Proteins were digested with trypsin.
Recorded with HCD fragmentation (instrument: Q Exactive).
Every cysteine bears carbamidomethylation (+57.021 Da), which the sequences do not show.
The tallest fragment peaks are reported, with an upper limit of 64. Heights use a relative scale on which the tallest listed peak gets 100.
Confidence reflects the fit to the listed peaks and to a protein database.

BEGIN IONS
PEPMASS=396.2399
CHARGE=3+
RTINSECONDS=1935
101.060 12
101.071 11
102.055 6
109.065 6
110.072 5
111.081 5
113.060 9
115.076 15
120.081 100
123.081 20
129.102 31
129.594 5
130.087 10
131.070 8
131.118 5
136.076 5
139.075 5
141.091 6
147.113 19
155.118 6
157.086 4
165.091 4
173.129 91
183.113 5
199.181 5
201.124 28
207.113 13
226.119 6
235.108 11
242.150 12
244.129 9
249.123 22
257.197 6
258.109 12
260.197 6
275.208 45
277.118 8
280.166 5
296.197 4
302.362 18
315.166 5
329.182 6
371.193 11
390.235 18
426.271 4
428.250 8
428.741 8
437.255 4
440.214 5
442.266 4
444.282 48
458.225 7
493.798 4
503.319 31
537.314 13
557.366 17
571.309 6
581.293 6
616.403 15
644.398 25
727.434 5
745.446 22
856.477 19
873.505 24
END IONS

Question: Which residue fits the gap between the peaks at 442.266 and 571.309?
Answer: Measured gap 129.043 versus residue mass 129.043: a match to glutamate (E).

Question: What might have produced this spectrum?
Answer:
#1 LSIQEIIDKK: very strong

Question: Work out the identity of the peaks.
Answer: 173.129 a2; 275.208 y2; 129.102 y1-H2O; 503.319 y4; 201.124 b2; 873.505 y7; 745.446 y6; 856.477 y7-NH3; 147.113 y1; 390.235 y3; 616.403 y5; 537.314 y9(2+); 242.150 internal IQ; 258.109 internal QE; 101.071 Imm-Q; 371.193 internal IQE; 130.087 y1-NH3; 244.129 internal DK; 428.250 y7-H2O(2+); 428.741 y7-NH3(2+); 458.225 internal SIQE; 102.055 Imm-E; 329.182 internal SIQ; 571.309 b5; 257.197 y2-H2O; 129.594 y2-NH3(2+); 727.434 y6-H2O; 183.113 b2-H2O; 493.798 y8(2+); 296.197 b3-H2O; 437.255 y7(2+); 442.266 b4

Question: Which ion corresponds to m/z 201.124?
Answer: Peak m/z 201.124 -> b2: the first 2 residues (LS), charge 1+.

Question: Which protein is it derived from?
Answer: Uncharacterized protein (Q8RNN8), residues 58 to 67.